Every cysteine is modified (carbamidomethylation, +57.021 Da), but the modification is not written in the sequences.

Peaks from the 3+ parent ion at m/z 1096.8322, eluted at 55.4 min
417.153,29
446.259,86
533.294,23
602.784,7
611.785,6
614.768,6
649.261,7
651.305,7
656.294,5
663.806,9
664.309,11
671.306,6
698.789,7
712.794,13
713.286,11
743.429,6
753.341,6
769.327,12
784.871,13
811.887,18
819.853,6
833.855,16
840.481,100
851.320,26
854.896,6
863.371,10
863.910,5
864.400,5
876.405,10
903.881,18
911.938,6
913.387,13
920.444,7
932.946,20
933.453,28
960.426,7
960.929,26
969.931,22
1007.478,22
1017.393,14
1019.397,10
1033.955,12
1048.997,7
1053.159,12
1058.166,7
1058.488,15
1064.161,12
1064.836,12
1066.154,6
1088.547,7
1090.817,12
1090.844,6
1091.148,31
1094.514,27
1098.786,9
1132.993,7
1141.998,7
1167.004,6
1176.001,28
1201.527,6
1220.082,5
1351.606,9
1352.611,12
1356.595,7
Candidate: CQQPRT(+79.97)PS(+79.97)PLVLEGTIEQSS(+79.97)PPLSPTTK, highly likely
Modified residues: phosphorylation on T6, phosphorylation on S8 and phosphorylation on S20
Chemical formula: C131H221N36O54P3S
Monoisotopic mass: 3287.4587 Da
Taxon: Homo sapiens
Residues the ladder does not order: C1-Q3, P4-T6, P7-V11, G14-I16, P22-L23, P25-K28
Ion assignments: 840.48 y8, 446.26 y4, 1091.15 precursor-NH3+++, 417.15 b3, 933.45 y17++ iso1, 1176.00 b20-H3PO4++, 1094.51 y10, 960.93 b16-NH3++, 851.32 b6, 533.29 y5, 1007.48 y9, 932.95 y17++, 811.89 y15++, 903.88 b15-H2O++, 833.86 b13++, 1017.39 b8-H3PO4, 712.79 b11++, 784.87 b13-H3PO4++, 769.33 b12++, 1033.96 b17++, 1090.82 precursor-H2O+++, 1352.61 y12 iso1, 1064.16 precursor-H3PO4+++, 664.31 b11-H3PO4++ iso1, 876.41 y16++, 663.81 b11-H3PO4++, 1351.61 y12, 1049.00 b18-H3PO4++, 960.43 b16-H2O++, 920.44 b16-H3PO4++, 602.78 y11-H2O++, 1132.99 b19-NH3++, 743.43 y7, 611.79 y11++, 753.34 b6-H3PO4, 863.91 b15-H3PO4++

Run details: The sample analysed here came from Homo sapiens. Enzyme used for proteolysis: trypsin. The peptides were measured on autoflex.